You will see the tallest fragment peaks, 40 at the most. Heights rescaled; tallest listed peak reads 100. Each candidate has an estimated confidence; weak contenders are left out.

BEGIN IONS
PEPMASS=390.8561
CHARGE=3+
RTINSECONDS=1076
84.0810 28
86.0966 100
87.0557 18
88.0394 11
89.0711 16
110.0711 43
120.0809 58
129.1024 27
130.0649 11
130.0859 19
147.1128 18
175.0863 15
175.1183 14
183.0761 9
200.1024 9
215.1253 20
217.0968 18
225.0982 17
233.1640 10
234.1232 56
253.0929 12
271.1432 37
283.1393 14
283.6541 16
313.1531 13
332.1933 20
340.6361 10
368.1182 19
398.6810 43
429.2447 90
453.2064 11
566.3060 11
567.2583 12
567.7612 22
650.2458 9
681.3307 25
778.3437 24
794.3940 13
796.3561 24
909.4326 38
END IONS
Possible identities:
1) NFLDDHPGGAK (confidence 0.99)
Mods: none
Chemical formula: C51H75N15O17
Explained intensity: 77%
Bonds covered: 7 of 10
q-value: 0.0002
From protein: Cytochrome b5 heme-binding domain-containing protein (SMACR_03116, A0A8S8ZXZ2)
Protein positions: 32-42
Measured neutral mass: 1169.546 Da
Order taken from the database: N1-F2, G8-A10
Peak annotations:
imm(K-NH3): 84.0810
imm(L/I): 86.0966
a1: 87.0557
imm(D): 88.0394
imm(H): 110.0711
imm(F): 120.0809
y1-H2O: 129.1024
y1-NH3: 130.0859
y1: 147.1128
y5++: 215.1253
int DH-CO: 225.0982
a2: 234.1232
int DH: 253.0929
int PGGA: 283.1393
y6++: 283.6541
y4: 332.1933
int DDH: 368.1182
y8++: 398.6810
y5: 429.2447
y6: 566.3060
y7: 681.3307
y8-H2O: 778.3437
y8: 796.3561
y9: 909.4326

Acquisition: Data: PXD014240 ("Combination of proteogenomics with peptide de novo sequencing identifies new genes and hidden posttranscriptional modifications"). The sample was taken from Sordaria macrospora. Digest: trypsin.